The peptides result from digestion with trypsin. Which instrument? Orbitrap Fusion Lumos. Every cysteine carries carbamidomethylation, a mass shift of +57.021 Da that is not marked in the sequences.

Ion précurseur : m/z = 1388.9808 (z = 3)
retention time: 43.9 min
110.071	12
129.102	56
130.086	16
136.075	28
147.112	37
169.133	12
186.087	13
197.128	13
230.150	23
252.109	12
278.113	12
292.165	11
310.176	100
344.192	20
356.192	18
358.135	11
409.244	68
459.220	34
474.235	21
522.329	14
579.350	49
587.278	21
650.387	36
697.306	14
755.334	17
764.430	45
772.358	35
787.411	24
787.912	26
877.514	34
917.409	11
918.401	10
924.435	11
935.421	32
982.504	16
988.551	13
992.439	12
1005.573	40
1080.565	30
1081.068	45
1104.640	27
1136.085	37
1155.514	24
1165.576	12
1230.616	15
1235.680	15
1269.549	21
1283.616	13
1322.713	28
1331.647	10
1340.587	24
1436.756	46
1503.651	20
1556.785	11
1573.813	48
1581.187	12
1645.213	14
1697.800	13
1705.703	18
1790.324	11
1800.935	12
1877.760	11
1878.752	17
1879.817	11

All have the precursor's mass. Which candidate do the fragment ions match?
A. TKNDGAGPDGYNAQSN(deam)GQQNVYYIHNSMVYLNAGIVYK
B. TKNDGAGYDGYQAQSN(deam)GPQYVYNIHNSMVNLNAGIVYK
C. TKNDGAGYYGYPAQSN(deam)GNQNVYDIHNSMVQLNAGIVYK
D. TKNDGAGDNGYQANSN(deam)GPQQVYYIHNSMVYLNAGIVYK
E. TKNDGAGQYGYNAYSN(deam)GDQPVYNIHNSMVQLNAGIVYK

Answer: E (TKNDGAGQYGYNAYSN(deam)GDQPVYNIHNSMVQLNAGIVYK).

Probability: 0.98
What each peak is: imm. H at 110.071, y1-H2O at 129.102, y1-NH3 at 130.086, imm. Y at 136.075, y1 at 147.112, int PV-CO at 169.133, int GQ at 186.087, int PV at 197.128, b2 at 230.150, int HN at 252.109, int YN at 278.113, y2-H2O at 292.165, y2 at 310.176, b3 at 344.192, int QLN at 356.192, int NDGA at 358.135, y3 at 409.244, b4 at 459.220, int PVYN at 474.235, y4 at 522.329, y5 at 579.350, b6 at 587.278, y6 at 650.387, b8-NH3 at 755.334, y7 at 764.430, b8 at 772.358, y14 2+ at 787.411, y14 2+ 13C at 787.912, y8 at 877.514, b9-H2O at 917.409, b9-NH3 at 918.401, b9 at 935.421, y17 2+ at 982.504, y9-NH3 at 988.551, b10 at 992.439, y9 at 1005.573, y19 2+ at 1080.565, y19 2+ 13C at 1081.068, y10 at 1104.640, y20-NH3 2+ at 1136.085, b11 at 1155.514, y22 2+ at 1230.616, y11 at 1235.680, b12 at 1269.549, y12 at 1322.713, y24 2+ at 1331.647, b13 at 1340.587, y13 at 1436.756, b14 at 1503.651, y14-NH3 at 1556.785, y14 at 1573.813, b16 at 1705.703, y16 at 1800.935, b18 at 1877.760, b18 13C at 1878.752